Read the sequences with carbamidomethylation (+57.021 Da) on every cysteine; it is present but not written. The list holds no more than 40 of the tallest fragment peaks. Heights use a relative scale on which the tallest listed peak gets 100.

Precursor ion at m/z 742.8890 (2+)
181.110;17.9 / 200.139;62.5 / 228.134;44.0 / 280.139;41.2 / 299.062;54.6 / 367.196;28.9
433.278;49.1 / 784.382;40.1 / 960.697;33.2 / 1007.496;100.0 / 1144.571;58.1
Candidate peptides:
#1 NIIHGSDSLDSAKK [highly likely, 90%]
Monoisotopic mass: 1483.7631 Da; Precursor error: +0.3 ppm; Share of listed intensity explained: 59%; Backbone bonds with an ion: 4 of 13; Protein: Nucleoside diphosphate kinase (nme1, B5DGC6); Protein's organism: Salmo salar
Interpreted peaks: {"a2": 200.139, "b2": 228.134, "y4": 433.278, "y10": 1007.496, "y11": 1144.571}

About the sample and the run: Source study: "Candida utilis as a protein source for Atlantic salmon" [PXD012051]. Sample species: Salmo salar. The digestion used trypsin. These spectra were measured on Q Exactive.